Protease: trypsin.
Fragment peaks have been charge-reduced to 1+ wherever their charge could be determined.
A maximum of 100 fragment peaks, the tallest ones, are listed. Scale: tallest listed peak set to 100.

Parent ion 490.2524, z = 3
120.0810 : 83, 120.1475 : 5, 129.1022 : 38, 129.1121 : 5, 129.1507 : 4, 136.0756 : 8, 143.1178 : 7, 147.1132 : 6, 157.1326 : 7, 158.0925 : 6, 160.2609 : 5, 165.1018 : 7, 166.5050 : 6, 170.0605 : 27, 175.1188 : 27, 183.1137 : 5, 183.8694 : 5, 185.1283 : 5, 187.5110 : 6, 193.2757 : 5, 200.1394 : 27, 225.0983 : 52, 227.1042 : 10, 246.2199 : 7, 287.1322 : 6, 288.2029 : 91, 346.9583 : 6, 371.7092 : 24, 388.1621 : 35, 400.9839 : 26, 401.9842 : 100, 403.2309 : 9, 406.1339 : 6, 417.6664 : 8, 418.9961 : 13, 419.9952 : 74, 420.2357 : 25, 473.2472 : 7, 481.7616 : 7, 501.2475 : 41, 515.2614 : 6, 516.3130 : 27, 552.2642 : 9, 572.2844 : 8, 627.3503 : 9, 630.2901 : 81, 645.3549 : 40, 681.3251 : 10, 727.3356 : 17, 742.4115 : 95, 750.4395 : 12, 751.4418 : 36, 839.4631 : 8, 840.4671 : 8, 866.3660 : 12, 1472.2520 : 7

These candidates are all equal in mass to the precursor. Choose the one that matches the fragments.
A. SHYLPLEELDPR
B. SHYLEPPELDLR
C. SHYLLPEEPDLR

B, i.e. SHYLEPPELDLR. The b and y ion matches total 4 for A, 14 for B and 6 for C.

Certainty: confident, 99%
What each peak is: y(6) = 742.4115, y(2) = 288.2029, b(5) = 630.2901, b(2) = 225.0983, b(4) = 501.2475, y(5) = 645.3549, b(3) = 388.1621, y(1) = 175.1188, y(4) = 516.3130, y(7)^2 = 420.2357, y(6)^2 = 371.7092, b(6) = 727.3356, EP internal = 227.1042, y(3) = 403.2309, PPELD internal = 552.2642, y(5)-18 = 627.3503, imm Y = 136.0756, y(7) iso1 = 840.4671, y(7) = 839.4631, y(1)-17 = 158.0925, imm R = 129.1121